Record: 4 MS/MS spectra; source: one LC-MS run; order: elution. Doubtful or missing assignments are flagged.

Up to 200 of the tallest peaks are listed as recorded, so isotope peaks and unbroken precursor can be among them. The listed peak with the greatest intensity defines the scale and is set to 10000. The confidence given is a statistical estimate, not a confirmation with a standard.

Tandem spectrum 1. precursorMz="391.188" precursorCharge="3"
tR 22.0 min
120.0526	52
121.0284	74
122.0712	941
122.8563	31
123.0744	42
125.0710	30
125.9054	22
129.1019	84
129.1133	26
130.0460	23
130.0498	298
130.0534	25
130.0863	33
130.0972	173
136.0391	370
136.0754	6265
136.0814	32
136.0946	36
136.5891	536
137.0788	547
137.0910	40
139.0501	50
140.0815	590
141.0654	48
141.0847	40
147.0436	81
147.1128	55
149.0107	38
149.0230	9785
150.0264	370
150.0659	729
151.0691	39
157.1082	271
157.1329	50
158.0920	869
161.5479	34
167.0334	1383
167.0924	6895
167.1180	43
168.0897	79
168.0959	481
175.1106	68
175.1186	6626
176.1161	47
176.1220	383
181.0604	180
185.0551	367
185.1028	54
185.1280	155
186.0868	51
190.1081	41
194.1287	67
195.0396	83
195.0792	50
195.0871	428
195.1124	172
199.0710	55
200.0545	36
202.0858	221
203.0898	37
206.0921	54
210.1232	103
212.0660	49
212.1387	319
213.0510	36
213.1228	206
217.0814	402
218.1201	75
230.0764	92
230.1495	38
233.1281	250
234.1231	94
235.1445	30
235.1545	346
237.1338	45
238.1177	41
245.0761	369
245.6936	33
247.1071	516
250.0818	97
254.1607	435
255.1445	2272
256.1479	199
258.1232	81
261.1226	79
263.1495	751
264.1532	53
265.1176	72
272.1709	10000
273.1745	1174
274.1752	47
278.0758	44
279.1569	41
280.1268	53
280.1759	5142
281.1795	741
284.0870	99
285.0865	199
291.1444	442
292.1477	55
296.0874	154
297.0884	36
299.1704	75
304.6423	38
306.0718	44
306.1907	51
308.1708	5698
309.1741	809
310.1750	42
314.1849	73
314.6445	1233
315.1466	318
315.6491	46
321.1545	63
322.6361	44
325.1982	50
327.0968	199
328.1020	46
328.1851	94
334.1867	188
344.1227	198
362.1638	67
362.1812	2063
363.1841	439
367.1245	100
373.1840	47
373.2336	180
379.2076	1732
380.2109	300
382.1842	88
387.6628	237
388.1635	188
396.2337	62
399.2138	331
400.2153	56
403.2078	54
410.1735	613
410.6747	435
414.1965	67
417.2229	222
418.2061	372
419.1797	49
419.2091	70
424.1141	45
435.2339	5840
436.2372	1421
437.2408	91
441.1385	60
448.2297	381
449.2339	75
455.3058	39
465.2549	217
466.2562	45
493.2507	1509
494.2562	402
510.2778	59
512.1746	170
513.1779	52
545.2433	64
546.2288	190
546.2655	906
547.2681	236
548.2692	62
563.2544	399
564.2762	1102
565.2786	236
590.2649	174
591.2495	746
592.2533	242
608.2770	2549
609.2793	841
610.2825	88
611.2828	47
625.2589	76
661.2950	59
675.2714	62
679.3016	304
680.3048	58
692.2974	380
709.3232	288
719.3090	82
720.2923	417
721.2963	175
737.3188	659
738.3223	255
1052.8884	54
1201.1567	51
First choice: H[+57.0215]LANDEYPR
Probability correct: 55%
Runners-up: [+57.0215]-HLANDEYPR (confidence 35%)
Localization is not certain.
Matched peaks (first sequence): 129.1133 -> imm(R), 136.0754 -> imm(Y), 136.5891 -> y2++, 137.0910 -> y2++ 13C, 157.1082 -> y1-H2O, 157.1329 -> internal LA-CO, 158.0920 -> y1-NH3, 167.0924 -> a1, 168.0959 -> a1 13C, 175.1186 -> y1, 176.1220 -> y1 13C, 185.1280 -> internal LA, 186.0868 -> internal AN, 190.1081 -> b3++, 217.0814 -> internal DE-CO, 218.1201 -> y3++, 230.0764 -> internal ND, 233.1281 -> internal YP-CO, 245.0761 -> internal DE, 254.1607 -> y2-H2O, 255.1445 -> y2-NH3, 256.1479 -> y2-NH3 13C, 261.1226 -> internal YP, 265.1176 -> y6+++, 272.1709 -> y2, 273.1745 -> y2 13C, 274.1752 -> y2 13C2, 280.1759 -> a2, 281.1795 -> a2 13C, 299.1704 -> internal LAN, 304.6423 -> b5++, 308.1708 -> b2, 309.1741 -> b2 13C, 310.1750 -> b2 13C2, 379.2076 -> b3, 380.2109 -> b3 13C, 414.1965 -> internal LAND, 417.2229 -> y3-H2O, 418.2061 -> y3-NH3, 419.2091 -> y3-NH3 13C, 435.2339 -> y3, 436.2372 -> y3 13C, 437.2408 -> y3 13C2, 465.2549 -> a4, 466.2562 -> a4 13C, 493.2507 -> b4, 494.2562 -> b4 13C, 546.2655 -> y4-H2O, 547.2681 -> y4-H2O 13C, 548.2692 -> y4-H2O 13C2, 564.2762 -> y4, 565.2786 -> y4 13C, 590.2649 -> b5-H2O, 591.2495 -> b5-NH3, 592.2533 -> b5-NH3 13C, 608.2770 -> b5, 609.2793 -> b5 13C, 610.2825 -> b5 13C2, 611.2828 -> b5 13C3, 661.2950 -> y5-H2O, 679.3016 -> y5, 680.3048 -> y5 13C, 709.3232 -> a6, 719.3090 -> b6-H2O, 720.2923 -> b6-NH3, 721.2963 -> b6-NH3 13C, 737.3188 -> b6, 738.3223 -> b6 13C

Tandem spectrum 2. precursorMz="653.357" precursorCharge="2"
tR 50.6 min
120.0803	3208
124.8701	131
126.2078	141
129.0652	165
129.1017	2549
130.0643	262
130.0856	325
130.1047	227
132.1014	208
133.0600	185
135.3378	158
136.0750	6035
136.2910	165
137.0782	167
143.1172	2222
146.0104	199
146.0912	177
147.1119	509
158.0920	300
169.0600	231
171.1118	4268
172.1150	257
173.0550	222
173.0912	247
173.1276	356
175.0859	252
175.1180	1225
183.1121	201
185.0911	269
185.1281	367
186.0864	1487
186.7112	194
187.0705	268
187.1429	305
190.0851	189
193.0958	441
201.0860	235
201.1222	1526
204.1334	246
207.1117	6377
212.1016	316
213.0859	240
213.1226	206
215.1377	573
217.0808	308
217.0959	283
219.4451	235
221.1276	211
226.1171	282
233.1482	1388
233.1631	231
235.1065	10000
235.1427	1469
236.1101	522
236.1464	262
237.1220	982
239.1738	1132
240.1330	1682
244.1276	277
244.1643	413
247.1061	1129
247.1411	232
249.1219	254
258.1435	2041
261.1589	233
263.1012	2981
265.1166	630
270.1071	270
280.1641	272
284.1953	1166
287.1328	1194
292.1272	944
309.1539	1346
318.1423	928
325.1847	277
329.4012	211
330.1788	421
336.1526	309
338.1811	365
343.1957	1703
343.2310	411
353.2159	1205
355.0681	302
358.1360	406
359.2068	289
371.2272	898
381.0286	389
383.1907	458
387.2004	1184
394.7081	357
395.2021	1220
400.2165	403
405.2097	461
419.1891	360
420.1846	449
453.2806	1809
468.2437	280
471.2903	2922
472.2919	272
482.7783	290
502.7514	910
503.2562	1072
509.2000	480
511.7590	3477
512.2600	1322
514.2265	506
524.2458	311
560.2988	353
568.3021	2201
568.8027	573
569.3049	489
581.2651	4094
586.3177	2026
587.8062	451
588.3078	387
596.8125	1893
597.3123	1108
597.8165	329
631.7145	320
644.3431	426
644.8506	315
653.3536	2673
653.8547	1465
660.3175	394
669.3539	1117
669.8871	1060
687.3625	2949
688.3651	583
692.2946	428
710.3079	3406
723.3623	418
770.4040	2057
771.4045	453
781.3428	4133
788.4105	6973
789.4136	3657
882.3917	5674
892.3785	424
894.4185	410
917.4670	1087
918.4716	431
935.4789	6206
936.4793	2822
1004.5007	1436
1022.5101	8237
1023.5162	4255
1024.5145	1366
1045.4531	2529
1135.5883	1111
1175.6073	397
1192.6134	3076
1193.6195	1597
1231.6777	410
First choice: IGLSFTTDKD[-18.0106]VK
Probability correct: 85%
Matched peaks: 120.0803 -> imm(F), 129.1017 -> y1-H2O, 130.0856 -> y1-NH3, 130.1047 -> y1-H2O 13C, 143.1172 -> a2, 147.1119 -> y1, 171.1118 -> b2, 172.1150 -> b2 13C, 173.1276 -> internal LS-CO, 183.1121 -> internal LS-H2O, 201.1222 -> internal LS, 207.1117 -> internal SF-CO, 217.0808 -> internal TD, 217.0959 -> internal SF-H2O, 221.1276 -> internal FT-CO, 226.1171 -> internal KD[-18.0106], 235.1065 -> internal SF, 236.1101 -> internal SF 13C, 240.1330 -> internal GLS-H2O, 244.1276 -> internal DK, 249.1219 -> internal FT, 258.1435 -> internal GLS, 284.1953 -> b3, 318.1423 -> internal SFT-H2O, 325.1847 -> y3-H2O, 336.1526 -> internal SFT, 343.1957 -> y3, 343.2310 -> a4, 353.2159 -> b4-H2O, 371.2272 -> b4, 394.7081 -> y7++, 405.2097 -> internal GLSF, 453.2806 -> y4-H2O, 468.2437 -> y8++, 471.2903 -> y4, 472.2919 -> y4 13C, 502.7514 -> y9-H2O++, 503.2562 -> y9-H2O++ 13C, 511.7590 -> y9++, 512.2600 -> y9++ 13C, 568.3021 -> y10++, 568.8027 -> y10++ 13C, 569.3049 -> y10++ 13C2, 586.3177 -> y5, 587.8062 -> y11-H2O++, 588.3078 -> y11-H2O++ 13C, 596.8125 -> y11++, 597.3123 -> y11++ 13C, 597.8165 -> y11++ 13C2, 644.3431 -> p-H2O++, 644.8506 -> p-H2O++ 13C, 653.3536 -> p++, 653.8547 -> p++ 13C, 669.3539 -> y6-H2O, 687.3625 -> y6, 688.3651 -> y6 13C, 770.4040 -> y7-H2O, 771.4045 -> y7-H2O 13C, 788.4105 -> y7, 789.4136 -> y7 13C, 917.4670 -> y8-H2O, 918.4716 -> y8-H2O 13C, 935.4789 -> y8, 936.4793 -> y8 13C, 1004.5007 -> y9-H2O, 1022.5101 -> y9, 1023.5162 -> y9 13C, 1024.5145 -> y9 13C2, 1135.5883 -> y10, 1192.6134 -> y11, 1193.6195 -> y11 13C

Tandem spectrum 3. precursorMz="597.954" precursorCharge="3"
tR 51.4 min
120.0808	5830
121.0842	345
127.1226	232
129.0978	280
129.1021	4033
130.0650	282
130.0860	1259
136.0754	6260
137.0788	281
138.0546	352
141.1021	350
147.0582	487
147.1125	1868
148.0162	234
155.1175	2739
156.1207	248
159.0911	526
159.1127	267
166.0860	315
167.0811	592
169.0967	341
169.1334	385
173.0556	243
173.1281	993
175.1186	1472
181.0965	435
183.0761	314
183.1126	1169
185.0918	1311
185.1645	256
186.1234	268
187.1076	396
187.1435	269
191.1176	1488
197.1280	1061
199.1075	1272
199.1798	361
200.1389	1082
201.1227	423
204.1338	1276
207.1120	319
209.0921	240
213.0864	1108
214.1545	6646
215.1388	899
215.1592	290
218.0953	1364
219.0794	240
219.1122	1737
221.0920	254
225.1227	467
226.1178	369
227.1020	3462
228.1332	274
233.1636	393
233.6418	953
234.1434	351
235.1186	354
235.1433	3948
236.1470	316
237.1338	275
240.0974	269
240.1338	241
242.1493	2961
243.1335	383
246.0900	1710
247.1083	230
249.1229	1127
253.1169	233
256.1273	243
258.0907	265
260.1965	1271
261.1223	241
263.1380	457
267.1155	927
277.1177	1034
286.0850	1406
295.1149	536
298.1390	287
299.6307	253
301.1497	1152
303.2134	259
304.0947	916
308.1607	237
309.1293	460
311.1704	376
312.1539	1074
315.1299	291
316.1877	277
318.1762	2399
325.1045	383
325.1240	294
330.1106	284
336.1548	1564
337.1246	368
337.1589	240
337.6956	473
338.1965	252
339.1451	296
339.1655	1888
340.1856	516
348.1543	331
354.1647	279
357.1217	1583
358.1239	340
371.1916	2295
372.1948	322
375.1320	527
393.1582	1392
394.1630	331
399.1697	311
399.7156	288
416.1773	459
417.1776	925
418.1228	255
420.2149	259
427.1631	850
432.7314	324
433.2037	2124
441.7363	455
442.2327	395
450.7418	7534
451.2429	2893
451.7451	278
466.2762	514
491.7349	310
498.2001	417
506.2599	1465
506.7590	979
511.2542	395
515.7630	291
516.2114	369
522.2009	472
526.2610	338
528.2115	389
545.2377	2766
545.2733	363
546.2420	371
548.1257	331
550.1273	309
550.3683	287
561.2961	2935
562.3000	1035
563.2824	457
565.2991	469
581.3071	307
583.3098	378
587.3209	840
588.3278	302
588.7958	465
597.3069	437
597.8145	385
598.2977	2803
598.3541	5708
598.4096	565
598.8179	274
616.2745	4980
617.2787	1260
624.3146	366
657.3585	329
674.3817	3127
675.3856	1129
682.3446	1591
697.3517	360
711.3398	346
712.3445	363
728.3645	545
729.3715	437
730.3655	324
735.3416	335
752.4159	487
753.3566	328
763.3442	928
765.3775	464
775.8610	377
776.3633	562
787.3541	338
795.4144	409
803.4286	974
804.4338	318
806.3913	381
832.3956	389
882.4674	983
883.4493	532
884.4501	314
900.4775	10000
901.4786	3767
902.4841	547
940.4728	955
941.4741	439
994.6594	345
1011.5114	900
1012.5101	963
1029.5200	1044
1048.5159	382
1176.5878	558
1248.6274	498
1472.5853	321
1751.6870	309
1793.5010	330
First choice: [+57.0215]-NLEMAFEPEIKDNGK
Probability correct: 35%
Runners-up: NLEM[+57.0215]AFEPEIKDNGK (confidence 5%)
Localization is not certain.
Matched peaks (first sequence): 120.0808 -> imm(F), 121.0842 -> imm(F) 13C, 129.1021 -> y1-H2O, 130.0860 -> y1-NH3, 147.1125 -> y1, 186.1234 -> y2-H2O, 187.1076 -> y2-NH3, 191.1176 -> internal AF-CO, 199.1075 -> internal EP-CO, 204.1338 -> y2, 209.0921 -> internal EP-H2O, 215.1388 -> internal LE-CO, 219.1122 -> internal AF, 225.1227 -> internal LE-H2O, 227.1020 -> internal EP, 243.1335 -> internal LE, 249.1229 -> internal FE-CO, 277.1177 -> internal FE, 301.1497 -> y3-NH3, 318.1762 -> y3, 337.6956 -> y6++, 338.1965 -> y6++ 13C, 340.1856 -> internal PEI, 348.1543 -> internal AFE, 416.1773 -> y4-NH3, 433.2037 -> y4, 441.7363 -> y8-H2O++, 450.7418 -> y8++, 451.2429 -> y8++ 13C, 451.7451 -> y8++ 13C2, 506.2599 -> y9-H2O++, 506.7590 -> y9-H2O++ 13C, 528.2115 -> b4-NH3, 545.2377 -> b4, 546.2420 -> b4 13C, 561.2961 -> y5, 562.3000 -> y5 13C, 583.3098 -> internal PEIKD, 588.7958 -> y10++, 616.2745 -> b5, 617.2787 -> b5 13C, 624.3146 -> y11++, 657.3585 -> y6-NH3, 674.3817 -> y6, 675.3856 -> y6 13C, 697.3517 -> internal PEIKDN, 763.3442 -> b6, 803.4286 -> y7, 804.4338 -> y7 13C, 882.4674 -> y8-H2O, 883.4493 -> y8-NH3, 884.4501 -> y8-NH3 13C, 900.4775 -> y8, 901.4786 -> y8 13C, 902.4841 -> y8 13C2, 1011.5114 -> y9-H2O, 1012.5101 -> y9-H2O 13C, 1029.5200 -> y9, 1176.5878 -> y10

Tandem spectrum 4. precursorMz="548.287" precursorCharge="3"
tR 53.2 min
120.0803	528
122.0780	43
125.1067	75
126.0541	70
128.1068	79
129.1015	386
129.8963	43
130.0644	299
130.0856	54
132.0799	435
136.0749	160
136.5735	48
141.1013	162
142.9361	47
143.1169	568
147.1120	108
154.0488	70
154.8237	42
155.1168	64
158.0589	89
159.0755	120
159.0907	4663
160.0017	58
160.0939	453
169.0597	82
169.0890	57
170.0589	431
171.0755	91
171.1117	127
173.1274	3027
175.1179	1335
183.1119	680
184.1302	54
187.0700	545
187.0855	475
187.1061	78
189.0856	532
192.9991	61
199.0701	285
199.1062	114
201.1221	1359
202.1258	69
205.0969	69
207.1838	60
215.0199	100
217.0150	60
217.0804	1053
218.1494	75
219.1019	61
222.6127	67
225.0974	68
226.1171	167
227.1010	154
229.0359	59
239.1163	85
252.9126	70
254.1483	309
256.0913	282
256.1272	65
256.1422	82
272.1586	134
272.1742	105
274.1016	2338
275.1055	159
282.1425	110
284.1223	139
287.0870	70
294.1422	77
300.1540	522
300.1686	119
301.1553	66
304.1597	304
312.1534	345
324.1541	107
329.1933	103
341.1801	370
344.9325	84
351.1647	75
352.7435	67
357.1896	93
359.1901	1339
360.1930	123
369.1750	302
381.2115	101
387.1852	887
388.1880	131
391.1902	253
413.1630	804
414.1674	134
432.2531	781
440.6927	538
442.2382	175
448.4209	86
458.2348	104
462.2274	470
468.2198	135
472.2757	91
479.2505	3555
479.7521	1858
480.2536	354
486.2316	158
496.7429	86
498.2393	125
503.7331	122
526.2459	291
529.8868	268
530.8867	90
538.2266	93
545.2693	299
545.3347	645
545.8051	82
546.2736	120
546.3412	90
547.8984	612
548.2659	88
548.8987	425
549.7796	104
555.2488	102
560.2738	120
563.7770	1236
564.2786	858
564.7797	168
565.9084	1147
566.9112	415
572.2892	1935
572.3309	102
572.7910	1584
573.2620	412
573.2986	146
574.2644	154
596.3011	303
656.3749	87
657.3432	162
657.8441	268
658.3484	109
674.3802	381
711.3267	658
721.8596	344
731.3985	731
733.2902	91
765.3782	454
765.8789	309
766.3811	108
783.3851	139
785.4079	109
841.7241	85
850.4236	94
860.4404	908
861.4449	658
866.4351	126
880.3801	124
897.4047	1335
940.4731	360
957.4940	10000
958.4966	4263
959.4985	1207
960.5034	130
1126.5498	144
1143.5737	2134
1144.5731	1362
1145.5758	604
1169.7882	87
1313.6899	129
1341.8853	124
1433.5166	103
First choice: ISEGIWPEE[+57.0215]IKER
Probability correct: 55%
Runners-up: ISEGIWPE[+57.0215]EIKER (confidence 20%)
Localization is not certain.
Matched peaks (first sequence): 143.1169 -> internal GI-CO, 159.0755 -> internal EG-CO, 159.0907 -> imm(W), 160.0939 -> imm(W) 13C, 169.0597 -> internal EG-H2O, 171.1117 -> internal GI, 173.1274 -> a2, 175.1179 -> y1, 183.1119 -> b2-H2O, 187.0700 -> internal EG, 189.0856 -> internal SE-CO, 199.0701 -> internal SE-H2O, 199.1062 -> internal PE-CO, 201.1221 -> b2, 202.1258 -> b2 13C, 217.0804 -> internal SE, 227.1010 -> internal PE, 256.0913 -> internal SEG-H2O, 272.1586 -> internal E[+57.0215]I-CO, 272.1742 -> internal IW-CO, 274.1016 -> internal SEG, 275.1055 -> internal SEG 13C, 282.1425 -> internal E[+57.0215]I-H2O, 300.1540 -> internal E[+57.0215]I, 300.1686 -> internal IW, 301.1553 -> internal E[+57.0215]I 13C, 304.1597 -> y2, 312.1534 -> b3-H2O, 357.1896 -> internal GIW, 359.1901 -> a4, 360.1930 -> a4 13C, 369.1750 -> b4-H2O, 387.1852 -> b4, 388.1880 -> b4 13C, 413.1630 -> internal PEE[+57.0215], 414.1674 -> internal PEE[+57.0215] 13C, 432.2531 -> y3, 479.2505 -> y7++, 479.7521 -> y7++ 13C, 480.2536 -> y7++ 13C2, 486.2316 -> internal EGIW, 526.2459 -> internal PEE[+57.0215]I, 545.3347 -> y4, 546.3412 -> y4 13C, 563.7770 -> y8-NH3++, 564.2786 -> y8-NH3++ 13C, 564.7797 -> y8-NH3++ 13C2, 572.2892 -> y8++, 572.7910 -> y8++ 13C, 657.3432 -> y10++, 721.8596 -> y11++, 731.3985 -> y5, 765.3782 -> y12++, 765.8789 -> y12++ 13C, 766.3811 -> y12++ 13C2, 783.3851 -> internal PEE[+57.0215]IKE, 860.4404 -> y6, 861.4449 -> y6 13C, 940.4731 -> y7-NH3, 957.4940 -> y7, 958.4966 -> y7 13C, 959.4985 -> y7 13C2, 960.5034 -> y7 13C3, 1126.5498 -> y8-NH3, 1143.5737 -> y8, 1144.5731 -> y8 13C, 1145.5758 -> y8 13C2

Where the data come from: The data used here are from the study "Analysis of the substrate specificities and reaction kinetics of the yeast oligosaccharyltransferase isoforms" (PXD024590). Biological source: Saccharomyces cerevisiae. Immunopurified OST complexes (Ost4-1D4 tag) digested by FASP with trypsin; for site occupancy, peptides deglycosylated with EndoH; C18 ZipTip desalting; nanoLC C18 on Q Exactive, HCD data-dependent MS/MS (400–2000 m/z for occupancy, 800–2000 m/z for glycoprofiling). Sample conditions: strain: BY4742 derivative; material: purified oligosaccharyltransferase complex; genotype: OST3 complex only (ost6 deletion, OST3 overexpression, OST4-1D4 tag); extract: tryptic peptides, EndoH deglycosylated. The peptides come from proteins digested with trypsin. Acquisition: HCD on Q Exactive.